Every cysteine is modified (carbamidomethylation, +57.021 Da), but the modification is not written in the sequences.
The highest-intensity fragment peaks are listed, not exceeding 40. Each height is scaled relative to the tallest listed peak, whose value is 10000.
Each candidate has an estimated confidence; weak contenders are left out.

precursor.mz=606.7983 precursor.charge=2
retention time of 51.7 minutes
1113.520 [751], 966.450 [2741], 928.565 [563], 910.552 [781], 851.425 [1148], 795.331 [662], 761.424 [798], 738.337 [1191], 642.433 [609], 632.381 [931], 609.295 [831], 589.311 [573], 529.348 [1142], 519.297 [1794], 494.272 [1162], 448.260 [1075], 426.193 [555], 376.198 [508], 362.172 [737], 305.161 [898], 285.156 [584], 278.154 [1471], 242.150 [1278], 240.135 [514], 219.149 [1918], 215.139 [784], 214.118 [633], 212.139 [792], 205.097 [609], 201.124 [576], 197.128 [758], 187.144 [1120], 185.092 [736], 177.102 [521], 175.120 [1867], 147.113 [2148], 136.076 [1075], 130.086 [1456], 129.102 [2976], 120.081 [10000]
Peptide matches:
1. VFDLEDGYVR - 99%
Precursor mass error: -0.2 ppm
Explained intensity: 46%
Cleavages seen: 7 of 9
Neutral mass: 1211.582 Da
Order not fixed by the main ion series: G7-V9
Peak annotations:
120.081  imm(F)
966.450  y(8)
219.149  a(2)
175.120  y(1)
738.337  y(6)
494.272  y(4)
851.425  y(7)
136.076  imm(Y)
609.295  y(5)
1113.520  y(9)
362.172  b(3)

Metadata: Conditions of this sample: organism: Metallosphaera javensis and Candidatus Micrarchaeota ARM-1; material: whole cells; treatment: co-culture with symbiont ARM-1. For digestion, trypsin was used. The fragmentation method was HCD, and the measurements were made on Orbitrap Exploris 480.